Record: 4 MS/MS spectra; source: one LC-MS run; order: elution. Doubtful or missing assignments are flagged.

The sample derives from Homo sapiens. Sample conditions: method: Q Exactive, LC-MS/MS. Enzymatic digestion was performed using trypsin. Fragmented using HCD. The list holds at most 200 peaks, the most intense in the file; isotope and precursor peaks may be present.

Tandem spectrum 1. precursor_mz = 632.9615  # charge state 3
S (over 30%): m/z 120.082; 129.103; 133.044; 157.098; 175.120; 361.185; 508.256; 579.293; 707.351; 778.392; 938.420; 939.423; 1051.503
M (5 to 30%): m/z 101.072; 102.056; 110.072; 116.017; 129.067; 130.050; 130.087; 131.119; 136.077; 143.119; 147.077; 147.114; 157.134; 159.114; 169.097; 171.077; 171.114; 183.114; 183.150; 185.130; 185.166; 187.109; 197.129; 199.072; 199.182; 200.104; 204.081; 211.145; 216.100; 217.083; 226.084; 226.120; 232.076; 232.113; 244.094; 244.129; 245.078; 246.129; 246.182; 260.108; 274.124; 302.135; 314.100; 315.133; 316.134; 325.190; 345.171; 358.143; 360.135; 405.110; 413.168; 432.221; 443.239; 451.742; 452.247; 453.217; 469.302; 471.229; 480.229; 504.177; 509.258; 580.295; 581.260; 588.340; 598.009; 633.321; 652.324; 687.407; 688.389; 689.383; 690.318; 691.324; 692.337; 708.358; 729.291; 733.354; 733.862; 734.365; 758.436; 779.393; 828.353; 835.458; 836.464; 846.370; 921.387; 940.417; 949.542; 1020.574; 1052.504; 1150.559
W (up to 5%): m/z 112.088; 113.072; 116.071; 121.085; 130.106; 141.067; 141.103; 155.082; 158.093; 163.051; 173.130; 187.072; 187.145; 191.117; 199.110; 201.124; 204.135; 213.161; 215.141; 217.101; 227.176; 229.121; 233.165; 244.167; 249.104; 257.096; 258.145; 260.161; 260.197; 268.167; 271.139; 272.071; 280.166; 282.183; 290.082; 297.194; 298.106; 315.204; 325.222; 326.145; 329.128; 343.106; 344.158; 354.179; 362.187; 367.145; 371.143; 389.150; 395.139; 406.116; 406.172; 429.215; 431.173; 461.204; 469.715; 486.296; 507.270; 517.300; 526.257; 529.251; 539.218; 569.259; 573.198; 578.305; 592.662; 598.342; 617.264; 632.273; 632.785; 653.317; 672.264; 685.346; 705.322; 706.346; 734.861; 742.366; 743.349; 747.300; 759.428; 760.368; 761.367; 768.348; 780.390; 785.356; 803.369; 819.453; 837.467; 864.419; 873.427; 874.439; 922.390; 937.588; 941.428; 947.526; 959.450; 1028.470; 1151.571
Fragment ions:
101.072,Imm-Q
102.056,Imm-E
112.088,Imm-R-NH3
120.082,Imm-F
121.085,Imm-F isotope
129.103,a2
130.106,a2 isotope
133.044,Imm-C(cam)
157.098,b2
158.093,y1-NH3
159.114,internal VS-CO
169.097,internal VS-H2O
175.120,y1
185.166,internal VL-CO
187.072,internal GQ(deam)
187.109,internal VS
200.104,internal AQ
204.081,internal C(cam)A-CO
213.161,internal VL
217.083,internal DE-CO
226.120,b3-H2O
232.076,internal C(cam)A
232.113,internal C(cam)V-CO
244.129,b3
245.078,internal DE
246.129,internal LC(cam)-CO
260.108,internal C(cam)V
272.071,internal EC(cam)-H2O
274.124,internal LC(cam)
290.082,internal EC(cam)
302.135,internal SVD
325.190,b4-H2O
344.158,y3-NH3
354.179,y6++
360.135,internal C(cam)AQ
361.185,y3
362.187,y3 isotope
371.143,internal EC(cam)V-H2O
389.150,internal EC(cam)V
405.110,internal DEC(cam)
406.116,internal DEC(cam) isotope
431.173,internal C(cam)AQA
461.204,y8-NH3++
469.715,y8++
504.177,internal VDEC(cam)
508.256,y4
509.258,y4 isotope
526.257,y9++
569.259,b6-H2O
579.293,y5
580.295,y5 isotope
690.318,y6-NH3
691.324,y6-NH3 isotope
707.351,y6
708.358,y6 isotope
729.291,b7-H2O
747.300,b7
761.367,y7-NH3
778.392,y7
779.393,y7 isotope
780.390,y7 2nd isotope
828.353,b8-H2O
846.370,b8
921.387,y8-NH3
922.390,y8-NH3 isotope
938.420,y8
939.423,y8 isotope
940.417,y8 2nd isotope
941.428,y8 3rd isotope
959.450,b9
1051.503,y9
1052.504,y9 isotope
Possible peptides:
  GVSVDEC(cam)VLC(cam)AQAFGQ(deam)R [0.99]

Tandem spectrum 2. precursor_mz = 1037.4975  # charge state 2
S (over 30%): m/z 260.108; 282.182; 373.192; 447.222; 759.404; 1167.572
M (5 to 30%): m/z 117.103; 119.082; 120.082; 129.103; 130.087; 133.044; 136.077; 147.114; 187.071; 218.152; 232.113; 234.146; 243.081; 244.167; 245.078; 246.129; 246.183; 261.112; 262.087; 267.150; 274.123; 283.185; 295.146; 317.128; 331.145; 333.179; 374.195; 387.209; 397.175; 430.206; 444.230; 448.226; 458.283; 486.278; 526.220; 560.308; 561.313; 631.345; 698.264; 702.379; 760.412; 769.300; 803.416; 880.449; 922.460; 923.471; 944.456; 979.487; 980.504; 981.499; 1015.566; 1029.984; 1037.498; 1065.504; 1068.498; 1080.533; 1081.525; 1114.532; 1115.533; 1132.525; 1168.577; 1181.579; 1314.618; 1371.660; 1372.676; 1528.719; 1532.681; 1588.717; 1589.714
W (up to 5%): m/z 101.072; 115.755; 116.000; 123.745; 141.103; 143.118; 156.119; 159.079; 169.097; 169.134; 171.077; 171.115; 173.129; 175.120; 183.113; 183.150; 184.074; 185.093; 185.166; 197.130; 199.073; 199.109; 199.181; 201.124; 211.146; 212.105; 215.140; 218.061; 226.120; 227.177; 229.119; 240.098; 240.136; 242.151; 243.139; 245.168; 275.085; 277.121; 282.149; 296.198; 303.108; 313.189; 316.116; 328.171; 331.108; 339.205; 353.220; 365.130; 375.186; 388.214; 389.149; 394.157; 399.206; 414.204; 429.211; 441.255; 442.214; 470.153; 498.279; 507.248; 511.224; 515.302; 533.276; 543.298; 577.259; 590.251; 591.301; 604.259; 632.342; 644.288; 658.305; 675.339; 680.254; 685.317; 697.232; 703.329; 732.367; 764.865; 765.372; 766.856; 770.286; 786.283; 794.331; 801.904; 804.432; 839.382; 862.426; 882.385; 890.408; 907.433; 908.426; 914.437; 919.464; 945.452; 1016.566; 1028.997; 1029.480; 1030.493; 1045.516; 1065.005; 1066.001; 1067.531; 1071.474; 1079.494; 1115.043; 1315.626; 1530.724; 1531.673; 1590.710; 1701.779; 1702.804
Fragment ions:
120.082,Imm-F
129.103,y1-H2O
130.087,y1-NH3
133.044,Imm-C(cam)
136.077,Imm-Y
143.118,internal LG-CO
147.114,y1
159.079,internal TG
171.115,internal LG
187.071,internal N(deam)A
199.181,internal LL-CO
201.124,y2-NH3
218.061,internal GC(cam)
218.152,y2
227.177,internal LL
232.113,a2
246.129,internal C(cam)L-CO
260.108,b2
261.112,b2 isotope
274.123,internal C(cam)L
275.085,internal GC(cam)G
313.189,internal GAAI
331.145,internal LGC(cam)
333.179,y3
365.130,internal C(cam)GF
373.192,b3
374.195,b3 isotope
387.209,internal C(cam)LL
388.214,internal C(cam)LL isotope
414.204,internal AINN(deam)
429.211,y4-H2O
444.230,internal C(cam)LLG
447.222,y4
448.226,y4 isotope
458.283,a4
486.278,b4
515.302,a5
543.298,b5
560.308,y5
561.313,y5 isotope
631.345,y6
675.339,a6
685.317,b6-H2O
702.379,y7
703.329,b6
759.404,y8
760.412,y8 isotope
922.460,y9
923.471,y9 isotope
979.487,y10
1037.498,prec++
1080.533,y11
1167.572,y12
1168.577,y12 isotope
1371.660,y14
1588.717,y16
1589.714,y16 isotope
1590.710,y16 2nd isotope
Possible peptides:
  VC(cam)LLGC(cam)GFSTGYGAAINN(deam)AK [0.98]

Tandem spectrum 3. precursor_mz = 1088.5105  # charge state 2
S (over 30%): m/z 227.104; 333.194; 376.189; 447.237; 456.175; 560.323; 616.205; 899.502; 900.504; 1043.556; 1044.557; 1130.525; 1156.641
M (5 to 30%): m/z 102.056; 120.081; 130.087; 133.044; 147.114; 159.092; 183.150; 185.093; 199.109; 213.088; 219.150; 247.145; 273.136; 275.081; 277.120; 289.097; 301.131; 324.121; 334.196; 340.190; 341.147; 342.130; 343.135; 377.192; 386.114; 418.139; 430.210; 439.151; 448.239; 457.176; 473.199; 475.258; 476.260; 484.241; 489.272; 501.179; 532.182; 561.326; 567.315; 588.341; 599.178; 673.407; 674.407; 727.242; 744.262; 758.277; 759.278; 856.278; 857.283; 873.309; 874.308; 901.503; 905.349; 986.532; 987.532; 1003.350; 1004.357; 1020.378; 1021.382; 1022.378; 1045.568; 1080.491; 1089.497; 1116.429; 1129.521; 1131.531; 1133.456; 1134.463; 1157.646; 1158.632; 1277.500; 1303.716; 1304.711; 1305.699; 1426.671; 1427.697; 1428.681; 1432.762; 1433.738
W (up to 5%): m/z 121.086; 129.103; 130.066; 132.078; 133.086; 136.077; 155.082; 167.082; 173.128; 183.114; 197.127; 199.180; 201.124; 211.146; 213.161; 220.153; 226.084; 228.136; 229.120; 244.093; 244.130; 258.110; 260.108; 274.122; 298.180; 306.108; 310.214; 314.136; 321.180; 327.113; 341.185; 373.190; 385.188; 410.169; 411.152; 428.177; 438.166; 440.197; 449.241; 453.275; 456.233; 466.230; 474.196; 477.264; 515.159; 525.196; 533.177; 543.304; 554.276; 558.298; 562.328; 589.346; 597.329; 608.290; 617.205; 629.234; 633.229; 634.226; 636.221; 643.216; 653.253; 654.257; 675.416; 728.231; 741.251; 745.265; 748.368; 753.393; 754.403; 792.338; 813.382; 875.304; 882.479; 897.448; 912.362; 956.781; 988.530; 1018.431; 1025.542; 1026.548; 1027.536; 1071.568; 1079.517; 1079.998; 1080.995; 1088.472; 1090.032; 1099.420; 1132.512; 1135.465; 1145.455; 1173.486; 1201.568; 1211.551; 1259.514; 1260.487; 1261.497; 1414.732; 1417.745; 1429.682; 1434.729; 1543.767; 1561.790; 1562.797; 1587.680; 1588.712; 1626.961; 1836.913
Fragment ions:
102.056,Imm-E
120.081,Imm-F
121.086,Imm-F isotope
129.103,y1-H2O
130.087,y1-NH3
133.044,Imm-C(cam)
147.114,y1
159.092,Imm-W
185.093,a2
199.109,internal PQ(deam)-CO
213.088,b2
227.104,internal PQ(deam)
228.136,internal IN
244.093,internal Q(deam)N
258.110,internal QE
273.136,internal NW-CO
275.081,internal NC(cam)
277.120,internal EF
289.097,internal C(cam)Q
301.131,internal NW
314.136,a3
324.121,b3-H2O
333.194,y2
334.196,y2 isotope
340.190,internal PEL
341.147,internal PQ(deam)N
342.130,b3
343.135,b3 isotope
418.139,internal C(cam)QE
428.177,a4
430.210,y3-NH3
438.166,b4-H2O
439.151,b4-NH3
447.237,y3
448.239,y3 isotope
449.241,y3 2nd isotope
453.275,internal PELI
456.175,b4
457.176,b4 isotope
501.179,internal PQ(deam)NC(cam)
532.182,internal Q(deam)NC(cam)Q
560.323,y4
561.326,y4 isotope
562.328,y4 2nd isotope
567.315,internal PELIN
599.178,b5-NH3
616.205,b5
617.205,b5 isotope
629.234,internal PQ(deam)NC(cam)Q
673.407,y5
674.407,y5 isotope
675.416,y5 2nd isotope
727.242,b6-NH3
744.262,b6
745.265,b6 isotope
753.393,internal PELINW
754.403,internal PELINW isotope
758.277,internal PQ(deam)NC(cam)QE
759.278,internal PQ(deam)NC(cam)QE isotope
856.278,b7-NH3
857.283,b7-NH3 isotope
873.309,b7
874.308,b7 isotope
875.304,b7 2nd isotope
882.479,y7-NH3
899.502,y7
900.504,y7 isotope
901.503,y7 2nd isotope
986.532,y8
987.532,y8 isotope
988.530,y8 2nd isotope
1003.350,b8-NH3
1004.357,b8-NH3 isotope
1020.378,b8
1021.382,b8 isotope
1022.378,b8 2nd isotope
1025.542,y9-H2O
1026.548,y9-H2O isotope
1043.556,y9
1044.557,y9 isotope
1045.568,y9 2nd isotope
1079.998,prec-NH3++
1116.429,b9-NH3
1133.456,b9
1134.463,b9 isotope
1135.465,b9 2nd isotope
1156.641,y10
1157.646,y10 isotope
1259.514,b11-H2O
1260.487,b11-NH3
1261.497,b11-NH3 isotope
1303.716,y11
1304.711,y11 isotope
1414.732,y12-H2O
1432.762,y12
Possible peptides:
  DPQ(deam)NC(cam)QEFLGSPELINWK [0.75]
  DPQN(deam)C(cam)QEFLGSPELINWK [0.25]
Localization is not certain.
Likely co-fragmented peptide: VFEVIC(cam)PSIPGYGFSEASSK/2 at m/z 1087.54, with b2 247.145, y3 321.180, b3 376.189, b4 475.258, b5 588.341, y6 608.290, b6 748.368, y11 1129.521

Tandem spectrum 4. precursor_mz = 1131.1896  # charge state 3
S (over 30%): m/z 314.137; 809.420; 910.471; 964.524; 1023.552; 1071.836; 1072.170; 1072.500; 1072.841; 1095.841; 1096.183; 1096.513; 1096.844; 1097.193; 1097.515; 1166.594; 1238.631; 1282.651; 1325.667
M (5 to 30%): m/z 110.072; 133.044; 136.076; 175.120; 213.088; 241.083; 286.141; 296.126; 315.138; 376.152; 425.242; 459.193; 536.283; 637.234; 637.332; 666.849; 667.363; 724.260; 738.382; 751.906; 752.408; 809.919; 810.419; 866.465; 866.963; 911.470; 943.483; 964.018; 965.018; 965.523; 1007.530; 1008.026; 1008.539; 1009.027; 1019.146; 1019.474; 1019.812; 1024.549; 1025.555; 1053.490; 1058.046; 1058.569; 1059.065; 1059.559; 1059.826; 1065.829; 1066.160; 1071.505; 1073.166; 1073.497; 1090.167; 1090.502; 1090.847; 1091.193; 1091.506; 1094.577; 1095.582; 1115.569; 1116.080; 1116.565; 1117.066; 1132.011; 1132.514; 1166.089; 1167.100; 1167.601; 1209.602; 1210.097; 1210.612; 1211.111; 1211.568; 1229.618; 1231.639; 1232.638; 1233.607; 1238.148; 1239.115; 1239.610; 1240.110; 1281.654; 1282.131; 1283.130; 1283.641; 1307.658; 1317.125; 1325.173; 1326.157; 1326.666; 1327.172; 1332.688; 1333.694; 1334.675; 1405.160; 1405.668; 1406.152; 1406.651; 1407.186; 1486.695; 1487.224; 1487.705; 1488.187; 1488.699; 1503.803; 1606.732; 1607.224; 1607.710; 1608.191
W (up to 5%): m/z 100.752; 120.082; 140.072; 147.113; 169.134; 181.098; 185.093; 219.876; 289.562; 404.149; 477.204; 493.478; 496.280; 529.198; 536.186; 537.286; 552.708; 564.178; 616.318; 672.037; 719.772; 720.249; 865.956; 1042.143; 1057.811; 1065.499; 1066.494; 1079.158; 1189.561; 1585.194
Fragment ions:
110.072,Imm-H
133.044,Imm-C(cam)
136.076,Imm-Y
175.120,y1
286.141,internal TSP
425.242,internal PVID
536.283,y4
537.286,y4 isotope
616.318,y11++
637.332,y5
666.849,y12++
738.382,y6
751.906,y14++
752.408,y14++ isotope
809.420,y7
810.419,y7 isotope
865.956,y16++
866.465,y16++ isotope
866.963,y16++ 2nd isotope
910.471,y8
911.470,y8 isotope
964.018,y18++
964.524,y18++ isotope
965.018,y18++ 2nd isotope
965.523,y18++ 3rd isotope
1007.530,y19++
1023.552,y9
1024.549,y9 isotope
1025.555,y9 2nd isotope
1058.046,y20++
1094.577,y10
1095.582,y10 isotope
1115.569,y21++
1116.080,y21++ isotope
1166.089,y22++
1166.594,y22++ isotope
1167.100,y22++ 2nd isotope
1167.601,y22++ 3rd isotope
1209.602,y23++
1210.097,y23++ isotope
1229.618,y24-NH3++
1231.639,y11
1232.638,y11 isotope
1281.654,y25++
1325.173,y26++
1325.667,y26++ isotope
1326.157,y26++ 2nd isotope
1326.666,y26++ 3rd isotope
1332.688,y12
1333.694,y12 isotope
1405.160,y27++
1405.668,y27++ isotope
1486.695,y28++
Possible peptides:
  (ac)-M(ox)ETYC(cam)SSGSTDTSPVIDAVTHALTATTPYTR [0.99]